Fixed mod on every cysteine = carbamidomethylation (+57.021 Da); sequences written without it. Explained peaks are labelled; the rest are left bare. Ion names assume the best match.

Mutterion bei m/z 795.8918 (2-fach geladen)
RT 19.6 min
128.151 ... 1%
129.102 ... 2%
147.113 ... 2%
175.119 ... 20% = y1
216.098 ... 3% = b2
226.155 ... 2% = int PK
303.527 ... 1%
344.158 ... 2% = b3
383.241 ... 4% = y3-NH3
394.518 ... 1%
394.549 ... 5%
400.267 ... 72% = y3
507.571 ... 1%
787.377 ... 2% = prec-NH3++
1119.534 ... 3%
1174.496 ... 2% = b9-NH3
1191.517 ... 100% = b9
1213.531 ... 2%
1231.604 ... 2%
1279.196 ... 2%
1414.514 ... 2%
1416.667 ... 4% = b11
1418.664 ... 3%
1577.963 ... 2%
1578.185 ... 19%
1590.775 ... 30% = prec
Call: SQQFYHREDPKR (90%)
Modifications: none
Elemental formula: C69H103N23O21
Mass error: -0.5 ppm
Backbone bonds with an ion: 4 of 11
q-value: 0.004
Protein: Alpha-1,4 glucan phosphorylase (A0A3Q0KNL7)
Species: Schistosoma mansoni

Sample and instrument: This sample is of Schistosoma mansoni origin. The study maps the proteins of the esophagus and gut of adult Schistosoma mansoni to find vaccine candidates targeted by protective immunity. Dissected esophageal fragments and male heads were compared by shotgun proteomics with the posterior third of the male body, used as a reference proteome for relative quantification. Sample details: material: esophageal fragment; time: adult, 45 days after mouse infection. The digesting enzyme was trypsin.